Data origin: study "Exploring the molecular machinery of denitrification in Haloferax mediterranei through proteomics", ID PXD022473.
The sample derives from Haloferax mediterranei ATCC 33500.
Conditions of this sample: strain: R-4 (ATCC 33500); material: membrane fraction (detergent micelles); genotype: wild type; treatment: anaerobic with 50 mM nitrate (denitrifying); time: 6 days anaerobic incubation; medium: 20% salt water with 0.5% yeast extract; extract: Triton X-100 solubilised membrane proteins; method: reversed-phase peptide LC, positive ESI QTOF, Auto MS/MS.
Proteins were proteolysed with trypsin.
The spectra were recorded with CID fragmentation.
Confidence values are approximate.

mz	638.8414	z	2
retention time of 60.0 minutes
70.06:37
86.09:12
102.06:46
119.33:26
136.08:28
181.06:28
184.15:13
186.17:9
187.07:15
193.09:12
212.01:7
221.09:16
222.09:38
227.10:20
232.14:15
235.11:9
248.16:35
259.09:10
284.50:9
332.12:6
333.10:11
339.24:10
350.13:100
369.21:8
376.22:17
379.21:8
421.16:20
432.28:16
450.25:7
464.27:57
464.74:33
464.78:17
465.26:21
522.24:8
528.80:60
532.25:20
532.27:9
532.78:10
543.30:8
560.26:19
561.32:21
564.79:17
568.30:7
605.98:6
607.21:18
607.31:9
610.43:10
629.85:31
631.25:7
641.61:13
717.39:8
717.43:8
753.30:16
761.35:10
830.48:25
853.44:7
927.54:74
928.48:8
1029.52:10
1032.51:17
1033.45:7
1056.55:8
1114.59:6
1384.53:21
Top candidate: YGEPIGVEALTK
Chance of being right: 0.99
PTMs: none | Theoretical neutral mass: 1275.6711 Da | Error: -2.2 ppm | Explained intensity: 52% | Cleavages seen: 7 of 11 | From protein: Proteasome subunit alpha (psmA, I3R8M7) | Protein positions: 104-115 | Protein's organism: Haloferax mediterranei | Measured neutral mass: 1275.668 Da
Marked peaks: b3 = 350.13, y9 = 927.54, y10²⁺ = 528.80, y9²⁺ = 464.27, Imm-E = 102.06, Imm-P = 70.06, y2 = 248.16, precursor-H2O²⁺ = 629.85, Imm-Y = 136.08, y8 = 830.48, y5 = 561.32, b5 = 560.26, y4 = 432.28, b2 = 221.09, internal-GE = 187.07, a2 = 193.09, Imm-L/I = 86.09, b10 = 1029.52, a5 = 532.27, b3-H2O = 332.12